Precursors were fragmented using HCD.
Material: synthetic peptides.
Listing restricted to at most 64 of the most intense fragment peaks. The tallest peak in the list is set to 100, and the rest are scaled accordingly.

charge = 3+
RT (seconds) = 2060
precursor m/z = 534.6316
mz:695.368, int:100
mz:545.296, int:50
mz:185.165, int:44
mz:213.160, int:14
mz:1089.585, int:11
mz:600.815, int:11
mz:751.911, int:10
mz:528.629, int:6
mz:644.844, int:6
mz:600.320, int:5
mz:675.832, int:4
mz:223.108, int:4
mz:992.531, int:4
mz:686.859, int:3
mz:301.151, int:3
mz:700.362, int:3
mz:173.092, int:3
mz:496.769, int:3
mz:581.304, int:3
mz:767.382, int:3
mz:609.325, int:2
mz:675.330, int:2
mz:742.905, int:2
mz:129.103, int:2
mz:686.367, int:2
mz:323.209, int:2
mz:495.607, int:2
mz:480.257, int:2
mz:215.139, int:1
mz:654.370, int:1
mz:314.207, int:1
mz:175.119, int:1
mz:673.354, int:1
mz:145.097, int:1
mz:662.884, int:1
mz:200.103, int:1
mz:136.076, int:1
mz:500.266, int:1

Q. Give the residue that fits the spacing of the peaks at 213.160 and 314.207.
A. They sit 101.047 apart, and that matches threonine (T) (residue mass 101.048).

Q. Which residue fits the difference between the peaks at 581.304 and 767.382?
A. Gap: 186.078 | Match: tryptophan (W) | Residue mass: 186.079

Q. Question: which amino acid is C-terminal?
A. R, arginine.

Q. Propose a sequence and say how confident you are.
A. VITAQPPKWTGTFR
ID confidence: confident, 99%

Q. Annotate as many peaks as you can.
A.
mz,ion
145.097,internal-TA-CO
173.092,internal-TA
175.119,y_1
185.165,a_2
200.103,internal-AQ
213.160,b_2
215.139,internal-IT
301.151,internal-TAQ
314.207,b_3
323.209,internal-PPK
480.257,y_4
496.769,y_8++
528.629,p-H2O+++
545.296,y_9++
581.304,y_5
600.320,y_10-H2O++
600.815,y_10-NH3++
609.325,y_10++
644.844,y_11++
686.367,y_12-H2O++
686.859,y_12-NH3++
695.368,y_12++
742.905,y_13-H2O++
751.911,y_13++
767.382,y_6
992.531,y_8
1089.585,y_9

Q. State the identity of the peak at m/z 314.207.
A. The signal at m/z 314.207 corresponds to b_3, namely the first 3 residues (VIT), charge 1+.

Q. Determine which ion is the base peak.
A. The ion y_12++ gives the peak at m/z 695.368; it corresponds to the last 12 residues (TAQPPKWTGTFR), charge 2+.

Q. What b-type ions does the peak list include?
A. b2 and b3.

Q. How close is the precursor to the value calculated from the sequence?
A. We calculate m/z 534.6315, so the error is +0.3 ppm.